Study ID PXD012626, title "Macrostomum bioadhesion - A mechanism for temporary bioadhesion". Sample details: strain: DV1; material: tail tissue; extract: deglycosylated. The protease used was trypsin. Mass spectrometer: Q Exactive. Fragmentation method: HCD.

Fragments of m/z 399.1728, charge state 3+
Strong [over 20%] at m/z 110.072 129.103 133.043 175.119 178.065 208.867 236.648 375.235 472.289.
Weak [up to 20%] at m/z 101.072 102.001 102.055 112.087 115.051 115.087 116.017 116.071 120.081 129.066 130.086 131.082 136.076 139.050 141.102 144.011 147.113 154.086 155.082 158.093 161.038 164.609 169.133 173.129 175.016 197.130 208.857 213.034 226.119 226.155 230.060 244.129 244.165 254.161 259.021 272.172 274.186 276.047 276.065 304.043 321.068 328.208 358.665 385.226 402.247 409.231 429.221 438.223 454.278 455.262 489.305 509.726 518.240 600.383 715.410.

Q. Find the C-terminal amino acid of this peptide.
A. Arginine, written R.

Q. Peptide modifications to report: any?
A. Yes. Modification list: carbamidomethylation on C1, carbamidomethylation on C2 and carbamidomethylation on C3.

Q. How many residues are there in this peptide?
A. The peptide has 9 residues.

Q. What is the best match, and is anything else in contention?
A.
- C[+57.0215]C[+57.0215]C[+57.0215]DKPTVR, probability 99%

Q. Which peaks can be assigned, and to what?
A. y1 = 175.119 | y2 = 274.186 | y3 = 375.235 | y4 = 472.289 | y4(2+) = 236.648 | y5 = 600.383 | y6 = 715.410 | y7(2+) = 438.223 | y8(2+) = 518.240 | b2 = 321.068 | y1-NH3 = 158.093 | y4-H2O = 454.278 | y4-NH3 = 455.262 | y7-H2O(2+) = 429.221 | y8-NH3(2+) = 509.726 | a1 = 133.043 | Imm-R-NH3 = 112.087

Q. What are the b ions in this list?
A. b2.